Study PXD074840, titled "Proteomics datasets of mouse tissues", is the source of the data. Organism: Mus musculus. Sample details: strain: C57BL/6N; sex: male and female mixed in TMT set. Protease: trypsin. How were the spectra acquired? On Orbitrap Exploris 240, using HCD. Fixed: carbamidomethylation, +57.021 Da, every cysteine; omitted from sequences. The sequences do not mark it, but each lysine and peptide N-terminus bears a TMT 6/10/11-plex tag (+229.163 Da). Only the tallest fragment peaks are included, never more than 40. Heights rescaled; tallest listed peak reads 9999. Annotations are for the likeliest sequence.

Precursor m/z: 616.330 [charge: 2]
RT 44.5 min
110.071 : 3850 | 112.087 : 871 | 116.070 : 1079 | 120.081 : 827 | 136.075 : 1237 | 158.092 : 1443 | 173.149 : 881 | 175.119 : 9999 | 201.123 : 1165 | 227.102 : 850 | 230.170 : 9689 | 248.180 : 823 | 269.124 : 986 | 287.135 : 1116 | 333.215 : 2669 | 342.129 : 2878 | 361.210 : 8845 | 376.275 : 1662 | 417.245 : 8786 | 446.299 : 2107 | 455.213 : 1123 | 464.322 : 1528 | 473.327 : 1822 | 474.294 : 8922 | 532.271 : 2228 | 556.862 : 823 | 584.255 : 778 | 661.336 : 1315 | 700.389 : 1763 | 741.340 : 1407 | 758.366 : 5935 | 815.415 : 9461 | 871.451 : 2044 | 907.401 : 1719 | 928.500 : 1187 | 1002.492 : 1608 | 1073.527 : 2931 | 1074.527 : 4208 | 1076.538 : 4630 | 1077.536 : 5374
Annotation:
m/z 175.119: y1
m/z 417.245: y3
m/z 532.271: y4
m/z 758.366: y6
m/z 871.451: y7
m/z 361.210: b1
m/z 474.294: b2
m/z 700.389: b4
m/z 815.415: b5
m/z 928.500: b6
m/z 158.092: y1-17
m/z 287.135: y2-17
m/z 741.340: y6-17
m/z 333.215: a1
m/z 446.299: a2
m/z 227.102: internal-PE
m/z 342.129: internal-PED
m/z 455.213: internal-IPED
m/z 584.255: internal-PEDLE
m/z 112.087: imm R-17
m/z 230.170: cleaved tag
Matches:
1) MIPEDLER (almost certain)
Molecular formula: C50[13C]4H91N12[15N]O17S
Calculated monoisotopic mass: 1230.6481 Da
Backbone bonds with an ion: 6 of 7
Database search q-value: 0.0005
Protein: Cysteine sulfinic acid decarboxylase (Csad, Q9DBE0)
Position in protein: 219-226